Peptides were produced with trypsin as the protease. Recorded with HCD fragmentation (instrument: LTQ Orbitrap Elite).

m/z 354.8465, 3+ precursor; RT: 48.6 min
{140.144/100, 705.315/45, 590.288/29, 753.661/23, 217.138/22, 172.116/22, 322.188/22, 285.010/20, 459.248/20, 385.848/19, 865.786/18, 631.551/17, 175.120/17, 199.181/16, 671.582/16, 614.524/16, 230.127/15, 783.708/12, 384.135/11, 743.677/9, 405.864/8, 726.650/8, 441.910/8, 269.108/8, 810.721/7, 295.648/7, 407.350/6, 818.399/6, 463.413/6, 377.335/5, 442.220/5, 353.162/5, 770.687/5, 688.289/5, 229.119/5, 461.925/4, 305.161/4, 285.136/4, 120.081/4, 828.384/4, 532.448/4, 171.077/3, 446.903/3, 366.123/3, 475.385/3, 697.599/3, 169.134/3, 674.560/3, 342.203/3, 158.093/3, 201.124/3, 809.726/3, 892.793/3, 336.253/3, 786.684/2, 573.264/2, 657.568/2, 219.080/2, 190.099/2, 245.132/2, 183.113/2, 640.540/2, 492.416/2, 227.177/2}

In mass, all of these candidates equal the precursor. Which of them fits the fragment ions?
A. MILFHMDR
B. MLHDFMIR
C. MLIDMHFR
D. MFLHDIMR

(C)
Matched b and y ions per candidate: 5 for A, 3 for B, 10 for C and 1 for D.

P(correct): 99%
Peak identities:
y1	175.120
y2	322.188
y3	459.248
y3^2	230.127
y4	590.288
y4^2	295.648
y5	705.315
y5^2	353.162
y6	818.399
b2	245.132
y1-NH3	158.093
y2-NH3	305.161
y3-NH3	442.220
y4-NH3	573.264
y5-NH3	688.289
a2	217.138
internal-LID	342.203
internal-DMH	384.135
F immonium	120.081